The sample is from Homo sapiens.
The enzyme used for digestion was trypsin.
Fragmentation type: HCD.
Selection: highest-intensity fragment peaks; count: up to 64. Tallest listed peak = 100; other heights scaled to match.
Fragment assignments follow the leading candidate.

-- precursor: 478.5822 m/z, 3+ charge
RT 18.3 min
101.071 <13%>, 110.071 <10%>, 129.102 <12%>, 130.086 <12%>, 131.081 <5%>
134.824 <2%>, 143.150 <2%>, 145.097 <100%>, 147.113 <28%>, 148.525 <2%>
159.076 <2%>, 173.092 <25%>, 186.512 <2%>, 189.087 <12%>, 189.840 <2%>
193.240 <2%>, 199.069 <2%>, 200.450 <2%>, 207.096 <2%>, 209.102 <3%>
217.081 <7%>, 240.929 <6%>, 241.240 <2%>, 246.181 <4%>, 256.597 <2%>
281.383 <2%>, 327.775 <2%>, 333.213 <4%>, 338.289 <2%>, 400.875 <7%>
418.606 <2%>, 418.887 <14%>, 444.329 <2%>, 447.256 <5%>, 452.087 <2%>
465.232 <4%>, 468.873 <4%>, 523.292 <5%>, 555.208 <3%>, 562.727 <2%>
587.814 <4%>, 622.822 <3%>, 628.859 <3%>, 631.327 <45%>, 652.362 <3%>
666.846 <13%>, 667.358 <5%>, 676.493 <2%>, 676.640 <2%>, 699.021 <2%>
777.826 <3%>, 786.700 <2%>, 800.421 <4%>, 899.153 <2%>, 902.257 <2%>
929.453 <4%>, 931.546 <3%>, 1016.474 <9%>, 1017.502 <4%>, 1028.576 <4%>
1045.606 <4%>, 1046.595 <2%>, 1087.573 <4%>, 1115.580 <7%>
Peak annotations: 101.071: imm. Q | 129.102: y1-18 | 130.086: y1-17 | 131.081: int AS-28 | 145.097: a2 | 147.113: y1 | 159.076: int AS | 173.092: b2 | 189.087: int SE-28 | 217.081: int SE | 246.181: y2 | 333.213: y3 | 447.256: y4 | 523.292: y9(2+) | 587.814: y10(2+) | 631.327: y11(2+) | 666.846: y12(2+)
Best hit: TASENSQRINSVK
ID confidence: 0.99
Modified residues: none
Formula: C57H100N20O23
Calculated monoisotopic mass: 1432.7270 Da
Precursor error: -1.6 ppm
Protein: Inhibitor of nuclear factor kappa-B kinase-interacting protein (IKBIP, Q70UQ0)
Organism: Homo sapiens
Order not fixed by the main ion series: N5-I9